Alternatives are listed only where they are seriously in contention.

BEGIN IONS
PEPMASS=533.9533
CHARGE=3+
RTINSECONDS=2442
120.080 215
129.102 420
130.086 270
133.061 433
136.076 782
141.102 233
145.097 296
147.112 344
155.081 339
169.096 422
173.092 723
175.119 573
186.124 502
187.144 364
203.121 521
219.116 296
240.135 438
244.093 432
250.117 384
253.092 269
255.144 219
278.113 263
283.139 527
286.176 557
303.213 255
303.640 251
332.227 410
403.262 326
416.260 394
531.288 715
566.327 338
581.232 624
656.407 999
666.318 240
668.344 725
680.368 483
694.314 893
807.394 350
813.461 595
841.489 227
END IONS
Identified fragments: {"y1": 147.112, "y2": 332.227, "y3": 403.262, "y4": 566.327, "y5": 680.368, "b5": 581.232, "b6": 694.314, "b7": 807.394, "y1-H2O": 129.102, "y1-NH3": 130.086, "a2": 173.092, "a6": 666.318, "Y immonium": 136.076}
Interpretation: AEHDQLLLNYAK(+57.02)K [90%]
Formula: C71H114N20O22; Theoretical neutral mass: 1598.8417 Da; Intensity explained: 35%; Bonds covered: 8 of 12; Species: Homo sapiens; Order not fixed by the main ion series: A1-Q5

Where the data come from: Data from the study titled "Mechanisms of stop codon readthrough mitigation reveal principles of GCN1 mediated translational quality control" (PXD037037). Species listed for the study: Caenorhabditis elegans and Homo sapiens. Proteolytic enzyme: trypsin. Fragment spectra were generated by HCD and measured on Q Exactive HF.